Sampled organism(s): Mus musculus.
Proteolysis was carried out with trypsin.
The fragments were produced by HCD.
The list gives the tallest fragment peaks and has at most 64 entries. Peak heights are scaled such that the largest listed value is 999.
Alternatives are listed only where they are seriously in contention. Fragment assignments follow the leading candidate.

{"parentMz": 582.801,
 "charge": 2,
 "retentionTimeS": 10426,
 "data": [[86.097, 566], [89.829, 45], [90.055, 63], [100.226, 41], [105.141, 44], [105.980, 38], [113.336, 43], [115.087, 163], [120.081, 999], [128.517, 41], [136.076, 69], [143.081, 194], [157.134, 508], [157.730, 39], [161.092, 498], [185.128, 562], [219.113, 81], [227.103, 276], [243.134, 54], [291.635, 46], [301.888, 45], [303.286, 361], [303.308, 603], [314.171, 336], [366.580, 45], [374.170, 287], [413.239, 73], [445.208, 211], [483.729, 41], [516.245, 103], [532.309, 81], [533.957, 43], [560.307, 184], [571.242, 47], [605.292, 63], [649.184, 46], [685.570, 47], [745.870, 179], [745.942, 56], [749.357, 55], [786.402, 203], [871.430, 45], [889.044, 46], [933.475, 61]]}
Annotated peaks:
90.055	y1
161.092	y2
605.292	y6
185.128	b2
314.171	b3
413.239	b4
560.307	b5
786.402	b7
933.475	b8
143.081	y2-H2O
157.134	a2
532.309	a5
219.113	internal-FA
227.103	internal-PE
243.134	internal-LE
374.170	internal-FPE
445.208	internal-PEFA
516.245	internal-PEFAA
86.097	Imm-L/I
120.081	Imm-F
Possible sequences: {"ALEVFPEFAAA": 0.99}
Explained intensity: 71%
Backbone bonds with an ion: 8 of 10
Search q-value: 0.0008
From protein: UDP-N-acetylglucosamine--peptide N-acetylglucosaminyltransferase 110 kDa subunit (Ogt, Q8CGY8)
Precursor neutral mass: 1163.587 Da
Specificity: one end was not made by the enzyme